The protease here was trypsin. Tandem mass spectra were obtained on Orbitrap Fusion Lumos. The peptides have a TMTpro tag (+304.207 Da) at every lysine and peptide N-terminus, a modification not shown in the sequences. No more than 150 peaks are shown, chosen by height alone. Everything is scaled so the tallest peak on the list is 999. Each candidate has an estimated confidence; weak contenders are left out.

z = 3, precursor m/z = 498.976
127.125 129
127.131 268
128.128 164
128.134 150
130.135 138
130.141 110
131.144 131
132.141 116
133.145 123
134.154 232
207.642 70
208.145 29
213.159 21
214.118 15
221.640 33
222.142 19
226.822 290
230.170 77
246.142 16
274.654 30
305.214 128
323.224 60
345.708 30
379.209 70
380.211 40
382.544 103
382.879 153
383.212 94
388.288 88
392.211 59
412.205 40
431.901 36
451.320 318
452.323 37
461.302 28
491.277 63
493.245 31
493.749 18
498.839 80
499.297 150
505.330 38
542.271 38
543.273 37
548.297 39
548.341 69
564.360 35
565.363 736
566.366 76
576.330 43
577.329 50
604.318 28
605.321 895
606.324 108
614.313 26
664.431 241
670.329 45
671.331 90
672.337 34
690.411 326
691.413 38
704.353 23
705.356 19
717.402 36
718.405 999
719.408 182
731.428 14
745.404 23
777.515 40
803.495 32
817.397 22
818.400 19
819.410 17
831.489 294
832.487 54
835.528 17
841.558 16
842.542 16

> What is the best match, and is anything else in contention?
GEGGILVNK - 99%

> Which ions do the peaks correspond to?
127.13 -> reporter ion; 127.13 -> reporter ion; 128.13 -> reporter ion; 128.13 -> reporter ion; 130.14 -> reporter ion; 130.14 -> reporter ion; 131.14 -> reporter ion; 132.14 -> reporter ion; 133.15 -> reporter ion; 134.15 -> reporter ion; 213.16 -> internal-LV; 214.12 -> internal-VN; 305.21 -> cleaved tag; 451.32 -> y1; 452.32 -> y1 M+1; 491.28 -> b2; 548.30 -> b3; 548.34 -> y2-NH3; 565.36 -> y2; 566.37 -> y2 M+1; 577.33 -> a4; 605.32 -> b4; 606.32 -> b4 M+1; 664.43 -> y3; 690.41 -> a5; 691.41 -> a5 M+1; 718.41 -> b5; 719.41 -> b5 M+1; 777.52 -> y4; 803.50 -> a6; 831.49 -> b6; 832.49 -> b6 M+1

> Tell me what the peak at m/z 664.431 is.
The ion at m/z 664.431 is y3, corresponding to the last 3 residues (VNK), charge 1+.